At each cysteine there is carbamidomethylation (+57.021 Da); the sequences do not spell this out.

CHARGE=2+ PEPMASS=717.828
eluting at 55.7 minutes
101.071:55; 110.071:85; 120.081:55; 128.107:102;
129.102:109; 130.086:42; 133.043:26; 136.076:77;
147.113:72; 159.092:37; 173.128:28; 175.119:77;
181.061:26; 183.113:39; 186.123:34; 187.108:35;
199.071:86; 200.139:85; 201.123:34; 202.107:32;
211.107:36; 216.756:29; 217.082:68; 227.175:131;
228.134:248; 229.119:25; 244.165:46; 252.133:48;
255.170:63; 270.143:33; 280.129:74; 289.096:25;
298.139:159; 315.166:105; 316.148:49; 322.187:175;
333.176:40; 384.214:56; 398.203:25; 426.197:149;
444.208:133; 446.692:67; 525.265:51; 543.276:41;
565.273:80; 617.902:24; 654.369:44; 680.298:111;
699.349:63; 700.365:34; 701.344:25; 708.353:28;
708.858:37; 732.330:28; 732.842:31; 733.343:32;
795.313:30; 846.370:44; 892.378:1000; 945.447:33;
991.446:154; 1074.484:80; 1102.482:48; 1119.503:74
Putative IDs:
1. ESVQVPDDQDFR - 99%
Intensity explained: 62%; Bonds covered: 8 of 11; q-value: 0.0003; Protein's organism: Mus musculus; Order not fixed by the main ion series: E1-S2, P6-D7, Q9-D10
Identified fragments: imm. Q 101.071, imm. F 120.081, y1 175.119, SV internal 187.108, b2-H2O 199.071, VQ-CO internal 200.139, b2 217.082, VQ internal 228.134, b3-H2O 298.139, SVQ internal 315.166, b3 316.148, y2 322.187, b4-H2O 426.197, b4 444.208, y7++ 446.692, b5-H2O 525.265, b5 543.276, y4 565.273, y5 680.298, y7 892.378, y8 991.446, y9-NH3 1102.482, y9 1119.503

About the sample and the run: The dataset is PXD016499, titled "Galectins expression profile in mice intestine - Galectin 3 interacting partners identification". The sample was prepared from Mus musculus. Sample conditions: strain: C57BL/6; material: jejunum enterocytes. The peptides come from proteins digested with trypsin. The fragments were produced by HCD.